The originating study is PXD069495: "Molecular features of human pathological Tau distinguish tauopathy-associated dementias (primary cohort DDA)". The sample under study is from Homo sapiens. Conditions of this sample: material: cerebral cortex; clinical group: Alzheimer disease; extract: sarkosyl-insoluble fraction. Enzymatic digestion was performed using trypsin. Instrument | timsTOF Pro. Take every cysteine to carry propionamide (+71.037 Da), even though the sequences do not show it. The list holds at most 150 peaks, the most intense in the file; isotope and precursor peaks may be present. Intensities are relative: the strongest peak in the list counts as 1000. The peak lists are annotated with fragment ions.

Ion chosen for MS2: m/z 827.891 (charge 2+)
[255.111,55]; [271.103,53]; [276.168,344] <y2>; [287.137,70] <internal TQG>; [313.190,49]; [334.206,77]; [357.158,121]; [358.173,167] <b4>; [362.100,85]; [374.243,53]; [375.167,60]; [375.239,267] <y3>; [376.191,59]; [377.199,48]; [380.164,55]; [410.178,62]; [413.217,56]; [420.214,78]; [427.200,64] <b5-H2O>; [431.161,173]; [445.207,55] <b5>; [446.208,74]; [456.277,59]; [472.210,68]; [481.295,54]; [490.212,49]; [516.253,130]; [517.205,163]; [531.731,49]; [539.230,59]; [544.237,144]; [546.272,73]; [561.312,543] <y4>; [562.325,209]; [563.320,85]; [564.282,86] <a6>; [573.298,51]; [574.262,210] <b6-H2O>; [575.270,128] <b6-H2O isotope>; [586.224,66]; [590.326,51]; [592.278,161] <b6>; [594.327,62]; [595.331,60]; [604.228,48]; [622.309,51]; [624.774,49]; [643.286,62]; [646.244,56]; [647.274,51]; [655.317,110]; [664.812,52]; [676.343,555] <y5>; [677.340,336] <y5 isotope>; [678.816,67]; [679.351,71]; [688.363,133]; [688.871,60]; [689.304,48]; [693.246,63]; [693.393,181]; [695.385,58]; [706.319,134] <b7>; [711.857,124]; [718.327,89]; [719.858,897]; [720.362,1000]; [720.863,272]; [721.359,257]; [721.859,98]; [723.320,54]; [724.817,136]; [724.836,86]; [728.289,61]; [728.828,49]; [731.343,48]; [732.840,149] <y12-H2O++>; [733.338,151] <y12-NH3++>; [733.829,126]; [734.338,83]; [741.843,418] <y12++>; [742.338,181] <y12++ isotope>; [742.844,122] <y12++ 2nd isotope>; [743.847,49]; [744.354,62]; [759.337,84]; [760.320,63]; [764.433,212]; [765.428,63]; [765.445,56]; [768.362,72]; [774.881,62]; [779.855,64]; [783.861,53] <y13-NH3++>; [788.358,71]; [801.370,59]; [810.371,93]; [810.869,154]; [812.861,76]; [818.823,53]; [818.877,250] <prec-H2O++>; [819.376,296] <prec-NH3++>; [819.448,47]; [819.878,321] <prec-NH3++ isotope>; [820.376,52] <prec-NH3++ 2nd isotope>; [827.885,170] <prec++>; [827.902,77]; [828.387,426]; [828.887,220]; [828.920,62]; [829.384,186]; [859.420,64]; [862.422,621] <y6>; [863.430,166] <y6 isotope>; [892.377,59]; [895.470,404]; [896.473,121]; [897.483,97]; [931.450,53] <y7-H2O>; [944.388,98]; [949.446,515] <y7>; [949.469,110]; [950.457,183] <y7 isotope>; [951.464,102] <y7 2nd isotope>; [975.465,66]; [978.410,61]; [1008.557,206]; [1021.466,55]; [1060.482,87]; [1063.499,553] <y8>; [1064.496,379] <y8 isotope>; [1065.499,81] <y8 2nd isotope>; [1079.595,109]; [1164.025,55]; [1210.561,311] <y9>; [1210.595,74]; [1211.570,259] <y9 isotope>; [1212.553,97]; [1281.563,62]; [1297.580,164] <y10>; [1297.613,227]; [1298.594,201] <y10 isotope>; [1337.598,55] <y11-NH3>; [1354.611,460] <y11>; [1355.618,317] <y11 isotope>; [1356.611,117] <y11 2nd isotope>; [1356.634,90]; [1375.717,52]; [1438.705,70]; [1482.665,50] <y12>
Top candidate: ATQGSFNSWDWVTR (99%)
Modified residues: none
Theoretical neutral mass: 1653.7536 Da
Cleavages seen: 11 of 13
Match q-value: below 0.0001
Taxon: Homo sapiens
Residues the ladder does not order: A1-T2, T13-R14